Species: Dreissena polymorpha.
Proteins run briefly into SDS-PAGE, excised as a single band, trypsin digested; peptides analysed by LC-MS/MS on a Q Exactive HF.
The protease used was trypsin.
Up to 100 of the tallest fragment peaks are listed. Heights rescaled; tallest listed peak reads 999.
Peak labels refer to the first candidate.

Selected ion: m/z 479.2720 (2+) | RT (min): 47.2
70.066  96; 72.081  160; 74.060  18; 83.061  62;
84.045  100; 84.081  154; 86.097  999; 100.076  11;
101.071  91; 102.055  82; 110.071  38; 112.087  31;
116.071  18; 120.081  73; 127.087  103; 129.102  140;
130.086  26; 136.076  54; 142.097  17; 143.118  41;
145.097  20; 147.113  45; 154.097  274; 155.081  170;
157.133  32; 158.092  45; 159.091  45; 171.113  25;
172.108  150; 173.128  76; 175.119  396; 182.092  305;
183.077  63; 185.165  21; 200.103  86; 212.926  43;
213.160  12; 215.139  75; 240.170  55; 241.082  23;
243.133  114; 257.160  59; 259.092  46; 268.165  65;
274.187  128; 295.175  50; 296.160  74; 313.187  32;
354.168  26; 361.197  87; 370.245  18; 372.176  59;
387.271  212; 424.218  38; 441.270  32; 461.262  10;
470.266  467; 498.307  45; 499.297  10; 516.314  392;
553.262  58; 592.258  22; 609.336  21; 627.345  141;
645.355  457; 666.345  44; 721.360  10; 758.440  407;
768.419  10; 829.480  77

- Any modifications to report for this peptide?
  None to report.

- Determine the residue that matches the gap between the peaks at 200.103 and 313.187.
  The spacing comes out at 113.084. That corresponds to leucine or isoleucine (L/I), residue mass 113.084.

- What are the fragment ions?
  Imm-V at 72.081, Imm-E-H2O at 84.045, Imm-L/I at 86.097, a1 at 101.071, Imm-E at 102.055, Imm-R-NH3 at 112.087, y1-NH3 at 158.092, a2 at 172.108, y1 at 175.119, b2-H2O at 182.092, b2-NH3 at 183.077, internal LV-CO at 185.165, b2 at 200.103, internal LV at 213.160, internal LE-CO at 215.139, internal EE-H2O at 241.082, internal LE at 243.133, y2-NH3 at 257.160, internal EE at 259.092, y2 at 274.187, b3-H2O at 295.175, b3-NH3 at 296.160, b3 at 313.187, internal LEE-H2O at 354.168, y3-NH3 at 370.245, internal LEE at 372.176, y3 at 387.271, b4-H2O at 424.218, precursor-H2O++ at 470.266, y4-H2O at 498.307, y4 at 516.314, b5-H2O at 553.262, y5-H2O at 627.345, y5 at 645.355, b6-H2O at 666.345, y6 at 758.440, y7 at 829.480

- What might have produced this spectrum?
  QALEELVR, secure